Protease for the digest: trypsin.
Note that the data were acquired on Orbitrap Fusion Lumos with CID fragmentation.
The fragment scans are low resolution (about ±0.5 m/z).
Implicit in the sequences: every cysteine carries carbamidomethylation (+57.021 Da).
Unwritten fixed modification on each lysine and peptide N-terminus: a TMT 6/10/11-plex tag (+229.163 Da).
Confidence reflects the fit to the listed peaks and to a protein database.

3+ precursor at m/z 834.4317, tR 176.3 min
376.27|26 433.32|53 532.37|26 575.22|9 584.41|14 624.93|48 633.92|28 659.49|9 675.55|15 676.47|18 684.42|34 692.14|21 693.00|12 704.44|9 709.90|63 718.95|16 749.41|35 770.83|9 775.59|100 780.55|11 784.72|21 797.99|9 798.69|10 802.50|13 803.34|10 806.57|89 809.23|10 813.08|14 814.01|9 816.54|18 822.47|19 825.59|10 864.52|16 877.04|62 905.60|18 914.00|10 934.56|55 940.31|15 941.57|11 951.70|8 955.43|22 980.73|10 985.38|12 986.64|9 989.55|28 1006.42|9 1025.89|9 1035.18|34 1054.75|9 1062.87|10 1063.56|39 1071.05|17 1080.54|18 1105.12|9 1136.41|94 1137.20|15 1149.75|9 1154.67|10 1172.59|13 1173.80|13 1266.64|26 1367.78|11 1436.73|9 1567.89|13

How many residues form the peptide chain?
19 residues long.

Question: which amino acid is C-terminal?
Lysine, i.e. K.

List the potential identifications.
#1 FDQMLSESVTSIQGGCVGK - 99%

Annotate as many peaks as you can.
376.27 y1 +K, 433.32 y2 +G, 532.37 y3 +V, 749.41 y5 +GC, 806.57 y6 +G, 934.56 y7 +Q, 941.57 y16^2, 864.52 b5, 1080.54 b7 +SE, 1266.64 b9 +SV, 633.92 b9^2, 1367.78 b10 +T, 684.42 b10^2, 1567.89 b12 +SI, 784.72 b12^2, 877.04 b14^2 +QG, 905.60 b15^2 +G, 985.38 b16^2 +C, 1035.18 b17^2 +V, 624.93 b9-H2O^2, 675.55 b10-H2O^2, 1436.73 b11-H2O, 718.95 b11-H2O^2, 775.59 b12-H2O^2 or y13^2, 1054.75 b18-H2O^2 or y18-NH3^2

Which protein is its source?
BBSome complex member BBS7 (BBS7, Q8IWZ6), residues 281 to 299.

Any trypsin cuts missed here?
None.